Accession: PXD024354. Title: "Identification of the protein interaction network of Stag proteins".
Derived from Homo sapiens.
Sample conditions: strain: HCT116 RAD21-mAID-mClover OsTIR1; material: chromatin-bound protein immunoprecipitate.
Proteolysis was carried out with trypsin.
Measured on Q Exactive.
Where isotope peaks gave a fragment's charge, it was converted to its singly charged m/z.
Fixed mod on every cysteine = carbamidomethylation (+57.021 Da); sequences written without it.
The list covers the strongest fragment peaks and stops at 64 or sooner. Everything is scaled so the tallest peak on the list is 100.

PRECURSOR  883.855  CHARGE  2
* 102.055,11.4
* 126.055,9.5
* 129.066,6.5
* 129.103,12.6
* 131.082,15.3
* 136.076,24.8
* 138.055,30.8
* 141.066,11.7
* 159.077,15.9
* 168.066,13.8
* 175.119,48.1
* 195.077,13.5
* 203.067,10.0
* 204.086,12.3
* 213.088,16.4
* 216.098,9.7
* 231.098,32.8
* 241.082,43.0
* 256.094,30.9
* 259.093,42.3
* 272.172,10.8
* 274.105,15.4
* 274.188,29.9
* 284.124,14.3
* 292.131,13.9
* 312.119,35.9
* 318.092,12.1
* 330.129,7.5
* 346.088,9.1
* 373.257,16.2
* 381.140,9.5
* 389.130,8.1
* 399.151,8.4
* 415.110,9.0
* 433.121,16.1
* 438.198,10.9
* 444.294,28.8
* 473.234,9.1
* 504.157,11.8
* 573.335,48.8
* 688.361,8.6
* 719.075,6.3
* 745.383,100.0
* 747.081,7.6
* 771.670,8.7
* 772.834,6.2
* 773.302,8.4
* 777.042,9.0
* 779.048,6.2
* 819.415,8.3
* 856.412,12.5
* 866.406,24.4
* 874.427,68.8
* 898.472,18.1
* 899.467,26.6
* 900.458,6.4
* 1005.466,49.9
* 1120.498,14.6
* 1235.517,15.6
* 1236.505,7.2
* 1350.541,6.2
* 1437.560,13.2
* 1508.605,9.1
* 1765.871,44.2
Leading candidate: EEASDDDMEGDEAVVR
Posterior probability: 0.99
Monoisotopic mass: 1765.6949 Da
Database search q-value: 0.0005
Protein: U5 small nuclear ribonucleoprotein 200 kDa helicase (SNRNP200, O75643)
Taxon: Homo sapiens
Precursor neutral mass: 1765.695 Da
Residues whose order the peaks leave open: none
Fragment assignments:
a1	102.055
AS-CO internal	131.082
AS-H2O internal	141.066
AS internal	159.077
y1	175.119
SD internal	203.067
a2	231.098
b2-H2O	241.082
ASD-H2O internal	256.094
b2	259.093
ASD internal	274.105
y2	274.188
b3-H2O	312.119
SDD internal	318.092
b3	330.129
DDD internal	346.088
y3	373.257
ASDD internal	389.130
b4-H2O	399.151
SDDD internal	433.121
y4	444.294
y5	573.335
y6	688.361
y7	745.383
y8-H2O	856.412
y8	874.427
y9	1005.466
y10	1120.498
y11	1235.517
y12	1350.541
y13	1437.560
y14	1508.605